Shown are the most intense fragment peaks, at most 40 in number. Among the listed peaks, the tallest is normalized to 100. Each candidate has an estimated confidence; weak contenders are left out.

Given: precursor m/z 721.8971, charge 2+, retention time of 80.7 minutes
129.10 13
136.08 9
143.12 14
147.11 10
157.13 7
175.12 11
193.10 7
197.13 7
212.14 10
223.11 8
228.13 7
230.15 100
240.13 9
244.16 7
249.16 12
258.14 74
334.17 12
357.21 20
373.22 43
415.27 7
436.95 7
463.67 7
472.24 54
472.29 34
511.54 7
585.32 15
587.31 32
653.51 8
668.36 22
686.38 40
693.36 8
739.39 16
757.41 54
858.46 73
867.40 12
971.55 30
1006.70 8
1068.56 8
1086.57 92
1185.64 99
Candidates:
1. [Carbamidomethyl]-SLVDLTAVDVPTR 75%
2. none of these 25%
Annotated peaks: 175.12: y1+, 197.13: int(VP), 230.15: a2+, 240.13: b2-H2O+, 258.14: b2+, 357.21: b3+, 373.22: y3+, 472.24: b4+, 472.29: y4+, 585.32: b5+, 587.31: y5+, 668.36: b6-H2O+, 739.39: b7-H2O+, 858.46: y8+, 971.55: y9+, 1068.56: y10-H2O+, 1086.57: y10+, 1185.64: y11+

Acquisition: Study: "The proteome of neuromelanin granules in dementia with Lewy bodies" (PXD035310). The sample derives from Homo sapiens. The protein sample was treated with trypsin for digestion. Acquired on Orbitrap Fusion Lumos with HCD.